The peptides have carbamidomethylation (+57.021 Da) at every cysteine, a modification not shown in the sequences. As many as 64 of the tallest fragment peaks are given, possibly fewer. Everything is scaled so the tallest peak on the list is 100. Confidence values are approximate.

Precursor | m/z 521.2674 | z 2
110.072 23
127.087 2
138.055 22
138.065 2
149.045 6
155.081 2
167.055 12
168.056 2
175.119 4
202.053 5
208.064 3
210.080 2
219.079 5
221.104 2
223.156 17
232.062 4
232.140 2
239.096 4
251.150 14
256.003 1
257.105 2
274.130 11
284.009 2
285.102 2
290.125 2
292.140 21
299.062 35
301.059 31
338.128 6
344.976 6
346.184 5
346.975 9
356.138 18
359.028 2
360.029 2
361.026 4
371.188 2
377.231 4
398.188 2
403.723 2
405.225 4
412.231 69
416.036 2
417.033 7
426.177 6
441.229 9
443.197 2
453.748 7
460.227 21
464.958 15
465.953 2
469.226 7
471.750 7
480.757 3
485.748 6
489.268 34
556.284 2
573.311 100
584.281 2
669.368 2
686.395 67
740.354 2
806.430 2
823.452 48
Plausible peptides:
#1 AM[Oxidation]HILNNGR	confident
Modified residues: oxidation on M2
Theoretical neutral mass: 1040.5185 Da
Precursor error: +1.6 ppm
Cleavages seen: 8 of 8
Protein match: Very long-chain specific acyl-CoA dehydrogenase, mitochondrial (ACADVL, P49748)
Residues: 333-341
Order taken from the database: none
Labelled peaks:
175.12,y(1)
232.14,y(2)
346.18,y(3)
460.23,y(4)
573.31,y(5)
686.40,y(6)
823.45,y(7)
412.23,y(7)^2+
485.75,y(8)^2+
219.08,b(2)
356.14,b(3)
469.23,b(4)
443.20,y(4)-NH3
556.28,y(5)-NH3
669.37,y(6)-NH3
806.43,y(7)-NH3
453.75,y(8)-CH4SO^2+
155.08,b(2)-CH4SO
292.14,b(3)-CH4SO
338.13,b(3)-H2O
405.23,b(4)-CH4SO
441.23,a(4)
489.27,precursor-CH4SO^2+
223.16,internal-HI-CO
251.15,internal-HI
257.11,internal-M[Oxidation]H-CO
285.10,internal-M[Oxidation]H
398.19,internal-M[Oxidation]HI
110.07,imm. H

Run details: Origin (species): Homo sapiens. The experiment used HCD for fragmentation.